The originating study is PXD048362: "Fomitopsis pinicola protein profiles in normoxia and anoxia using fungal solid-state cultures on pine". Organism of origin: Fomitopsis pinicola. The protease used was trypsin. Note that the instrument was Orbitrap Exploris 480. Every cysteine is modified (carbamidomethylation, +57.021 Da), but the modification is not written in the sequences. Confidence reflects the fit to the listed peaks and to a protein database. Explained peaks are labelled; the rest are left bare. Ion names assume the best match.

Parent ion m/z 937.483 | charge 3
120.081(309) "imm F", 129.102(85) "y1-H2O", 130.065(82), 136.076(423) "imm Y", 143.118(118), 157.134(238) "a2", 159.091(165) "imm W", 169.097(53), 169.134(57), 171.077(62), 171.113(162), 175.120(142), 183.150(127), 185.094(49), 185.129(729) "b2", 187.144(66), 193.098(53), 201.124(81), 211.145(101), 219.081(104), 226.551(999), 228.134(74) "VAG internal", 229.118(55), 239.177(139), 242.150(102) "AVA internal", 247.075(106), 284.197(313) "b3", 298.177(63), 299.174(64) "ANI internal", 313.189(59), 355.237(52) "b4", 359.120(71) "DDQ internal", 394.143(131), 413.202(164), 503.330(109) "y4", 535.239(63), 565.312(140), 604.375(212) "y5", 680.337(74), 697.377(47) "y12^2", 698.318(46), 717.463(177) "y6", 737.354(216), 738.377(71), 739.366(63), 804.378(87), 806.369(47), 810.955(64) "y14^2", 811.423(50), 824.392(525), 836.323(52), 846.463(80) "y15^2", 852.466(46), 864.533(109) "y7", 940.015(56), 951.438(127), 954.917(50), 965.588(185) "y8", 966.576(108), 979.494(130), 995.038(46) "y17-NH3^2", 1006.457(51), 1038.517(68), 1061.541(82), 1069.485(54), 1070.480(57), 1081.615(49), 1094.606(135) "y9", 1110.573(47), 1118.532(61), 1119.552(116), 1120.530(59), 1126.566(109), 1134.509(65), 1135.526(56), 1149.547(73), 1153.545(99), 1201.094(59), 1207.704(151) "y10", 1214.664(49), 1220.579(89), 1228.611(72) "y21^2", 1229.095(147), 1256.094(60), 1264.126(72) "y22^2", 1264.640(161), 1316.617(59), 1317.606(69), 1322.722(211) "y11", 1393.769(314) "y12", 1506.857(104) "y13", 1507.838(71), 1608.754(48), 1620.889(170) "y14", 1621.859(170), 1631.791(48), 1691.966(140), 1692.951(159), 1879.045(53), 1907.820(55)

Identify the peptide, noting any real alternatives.
IAVAGYDDQWANIADLETFLTSLRK [almost certain, 99%]